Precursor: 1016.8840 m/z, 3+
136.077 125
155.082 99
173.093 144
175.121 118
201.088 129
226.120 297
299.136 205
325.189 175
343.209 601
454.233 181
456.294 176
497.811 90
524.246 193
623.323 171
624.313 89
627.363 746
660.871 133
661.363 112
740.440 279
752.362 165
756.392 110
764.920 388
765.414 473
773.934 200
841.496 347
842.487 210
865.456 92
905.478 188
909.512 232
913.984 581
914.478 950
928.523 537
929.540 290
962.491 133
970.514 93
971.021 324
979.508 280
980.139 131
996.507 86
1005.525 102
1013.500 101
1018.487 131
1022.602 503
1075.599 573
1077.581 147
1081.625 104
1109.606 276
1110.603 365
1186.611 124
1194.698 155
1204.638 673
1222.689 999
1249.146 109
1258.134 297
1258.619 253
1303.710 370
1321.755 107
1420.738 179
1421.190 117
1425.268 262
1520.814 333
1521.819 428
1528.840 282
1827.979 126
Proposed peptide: AEPGAIDRVSILPGGSPQVEFSTIGNIPAR, confident
Mods: none; Molecular formula: C134H218N38O43; Mass error: +8.6 ppm; Share of listed intensity explained: 69%; Bond coverage: 16 of 29; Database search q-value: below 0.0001; Source protein: Ferredoxin (DEACI_1551, A0A8S0W3F2); Protein positions: 313-342; Taxon: Acididesulfobacillus acetoxydans; Precursor neutral mass: 3047.630 Da; Residues the ladder does not order: A1-E2, P3-S10, G14-S16, P17-Q18, G25-N26, P28-A29
Ion assignments: 175.121 (y1), 343.209 (y3), 456.294 (y4), 627.363 (y6), 740.440 (y7), 841.496 (y8), 928.523 (y9), 1075.599 (y10), 1204.638 (y11), 1303.710 (y12), 1528.840 (y14), 764.920 (y14++), 865.456 (y17++), 913.984 (y18++), 970.514 (y19++), 201.088 (b2), 996.507 (b10), 1109.606 (b11), 1222.689 (b12), 1520.814 (b16), 1186.611 (y11-H2O), 756.392 (y14-NH3++), 905.478 (y18-NH3++), 979.508 (b10-NH3), 1827.979 (b19-NH3), 914.478 (b19-NH3++), 173.093 (a2), 1194.698 (a12), 155.082 (int PG), 226.120 (int PQ), 299.136 (int PGGS), 325.189 (int PQV), 454.233 (int PQVE), 524.246 (int PGGSPQ), 1110.603 (b11 M+1), 1521.819 (b16 M+1)

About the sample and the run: The sample was prepared from Acididesulfobacillus acetoxydans. Recorded for this sample: strain: DSM 29876; material: cells; medium: anoxic basal medium with glycerol and yeast extract; time: mid-exponential phase; treatment: nitrate as electron acceptor (20 mM nitrate). Proteins were digested with trypsin. Spectra were acquired by HCD fragmentation; the instrument was Orbitrap Exploris 480.